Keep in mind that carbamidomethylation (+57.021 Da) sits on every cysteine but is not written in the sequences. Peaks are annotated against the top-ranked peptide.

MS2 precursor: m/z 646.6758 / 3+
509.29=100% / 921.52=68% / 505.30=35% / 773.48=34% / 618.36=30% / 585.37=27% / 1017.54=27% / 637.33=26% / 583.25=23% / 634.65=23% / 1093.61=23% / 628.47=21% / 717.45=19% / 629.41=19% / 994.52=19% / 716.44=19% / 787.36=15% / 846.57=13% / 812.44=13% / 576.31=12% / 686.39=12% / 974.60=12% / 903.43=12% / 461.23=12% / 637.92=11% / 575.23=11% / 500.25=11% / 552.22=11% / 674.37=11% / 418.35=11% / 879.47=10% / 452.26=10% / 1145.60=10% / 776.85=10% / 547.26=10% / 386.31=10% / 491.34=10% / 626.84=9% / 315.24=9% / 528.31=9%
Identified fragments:
y3 +PAK 315.24
y4 +A 386.31
y6 +AA 528.31
y7 +G 585.37
y8 +T 686.39
y9 +S 773.48
y11 +PF 1017.54
y11++ 509.29
b8 921.52
b10++ +PF 583.25
b11++ +S 626.84
b15++ 776.85
b16++ +A 812.44
b6-H2O 717.45
b8++ or y10++ 461.23
b8-H2O or y10-NH3 903.43
Candidates, best first: {"IFLHHSSVPFSTGAAAPAK": 0.90}
Calculated mass: 1937.0159 Da; Precursor error: -5.3 ppm; Explained intensity: 51%; Cleavages seen: 7 of 18; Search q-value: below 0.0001; Protein match: Uncharacterized protein (AB1Y20_011260, A0AB34IPK7); Residues the ladder does not order: I1-V8, P9-F10, P17-K19

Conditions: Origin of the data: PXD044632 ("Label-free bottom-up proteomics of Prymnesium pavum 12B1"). The material is from Prymnesium parvum. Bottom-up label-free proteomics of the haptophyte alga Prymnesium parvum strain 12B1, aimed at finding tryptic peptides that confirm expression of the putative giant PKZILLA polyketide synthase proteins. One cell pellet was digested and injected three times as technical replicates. Recorded for this sample: strain: 12B1; material: lyophilized cell pellet; extract: tryptic peptides (urea/SDS lysate). Protease used: trypsin. Instrument and fragmentation method: Orbitrap Fusion, CID. Expect fragment mass errors of up to 0.5 m/z.